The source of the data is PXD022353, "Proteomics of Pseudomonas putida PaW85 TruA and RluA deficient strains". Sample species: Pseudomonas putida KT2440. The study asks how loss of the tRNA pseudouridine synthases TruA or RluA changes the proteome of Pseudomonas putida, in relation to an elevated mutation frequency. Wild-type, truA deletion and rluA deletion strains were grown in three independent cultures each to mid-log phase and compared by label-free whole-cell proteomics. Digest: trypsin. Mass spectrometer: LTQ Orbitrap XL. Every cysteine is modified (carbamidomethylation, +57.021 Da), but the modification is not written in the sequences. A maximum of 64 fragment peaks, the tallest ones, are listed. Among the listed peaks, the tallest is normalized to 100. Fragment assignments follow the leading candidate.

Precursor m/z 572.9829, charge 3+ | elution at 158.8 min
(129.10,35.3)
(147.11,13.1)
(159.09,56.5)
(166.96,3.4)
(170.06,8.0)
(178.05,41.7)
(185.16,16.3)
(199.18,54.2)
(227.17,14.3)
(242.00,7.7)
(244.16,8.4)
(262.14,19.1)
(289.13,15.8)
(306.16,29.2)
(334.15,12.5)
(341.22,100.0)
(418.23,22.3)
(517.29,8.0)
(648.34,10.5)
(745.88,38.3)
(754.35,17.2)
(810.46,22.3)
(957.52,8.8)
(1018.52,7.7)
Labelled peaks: y1 +K 147.11; y2 +D 262.14; y4 +GV 418.23; y5 +V 517.29; y6 +M 648.34; y9 +QEL 1018.52; y13^2+ 745.88; b2 +IL 227.17; y1-H2O 129.10; a2 199.18; imm(W) 159.09
Putative peptide: ILTGWKQELMVGVDK
ID confidence: 0.99
Chemical formula: C78H129N19O22S; Monoisotopic mass: 1715.9280 Da; Mass error: -0.7 ppm; Matched intensity: 49%; Bond coverage: 7 of 14; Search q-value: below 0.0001; Source protein: RNA polymerase-binding transcription factor DksA (dksA, Q88DX5); Species: Pseudomonas putida